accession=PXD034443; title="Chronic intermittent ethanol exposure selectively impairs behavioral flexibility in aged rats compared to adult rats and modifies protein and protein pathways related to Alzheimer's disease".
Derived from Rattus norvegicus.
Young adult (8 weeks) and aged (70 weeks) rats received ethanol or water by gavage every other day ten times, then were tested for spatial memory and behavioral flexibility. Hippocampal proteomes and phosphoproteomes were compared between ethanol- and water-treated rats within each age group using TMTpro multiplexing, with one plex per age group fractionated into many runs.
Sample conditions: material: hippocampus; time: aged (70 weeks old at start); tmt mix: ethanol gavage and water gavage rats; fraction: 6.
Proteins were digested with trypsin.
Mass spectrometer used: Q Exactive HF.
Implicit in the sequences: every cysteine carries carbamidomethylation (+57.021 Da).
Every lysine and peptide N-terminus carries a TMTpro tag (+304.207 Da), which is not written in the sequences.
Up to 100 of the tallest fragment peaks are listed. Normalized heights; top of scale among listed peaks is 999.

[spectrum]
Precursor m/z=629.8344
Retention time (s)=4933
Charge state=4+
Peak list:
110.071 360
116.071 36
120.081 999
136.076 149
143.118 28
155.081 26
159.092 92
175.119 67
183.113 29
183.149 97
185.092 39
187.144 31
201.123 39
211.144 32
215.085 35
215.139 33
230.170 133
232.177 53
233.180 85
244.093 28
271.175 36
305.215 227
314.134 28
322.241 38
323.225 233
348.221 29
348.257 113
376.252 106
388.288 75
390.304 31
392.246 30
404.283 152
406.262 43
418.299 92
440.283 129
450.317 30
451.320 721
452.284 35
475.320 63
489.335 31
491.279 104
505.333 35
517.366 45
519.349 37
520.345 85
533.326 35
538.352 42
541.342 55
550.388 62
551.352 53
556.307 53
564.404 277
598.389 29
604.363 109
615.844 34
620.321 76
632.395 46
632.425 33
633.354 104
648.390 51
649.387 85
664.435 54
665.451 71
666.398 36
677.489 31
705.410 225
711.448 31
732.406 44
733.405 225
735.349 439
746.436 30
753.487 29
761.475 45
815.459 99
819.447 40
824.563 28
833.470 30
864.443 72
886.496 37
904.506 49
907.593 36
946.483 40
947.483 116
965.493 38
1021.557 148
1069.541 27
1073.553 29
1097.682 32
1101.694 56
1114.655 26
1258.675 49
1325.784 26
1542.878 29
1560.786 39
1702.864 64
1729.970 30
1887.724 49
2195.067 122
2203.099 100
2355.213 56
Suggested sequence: ADEDPIMGFHQM[+15.9949]FLLK
Certainty: 65%
Not ruled out: ADEDPIM[+15.9949]GFHQMFLLK (35%)
Same sequence; the site is what is uncertain.
Fragment annotation for the first candidate: immonium F = 120.081; y1 = 451.320; b4 = 735.349; immonium H = 110.071; y2 = 564.404; whole tag = 305.215; a1 = 348.257; b1 = 376.252; b2 = 491.279; b3 = 620.321; y5-64 = 907.593; y3 = 677.489; y4 = 824.563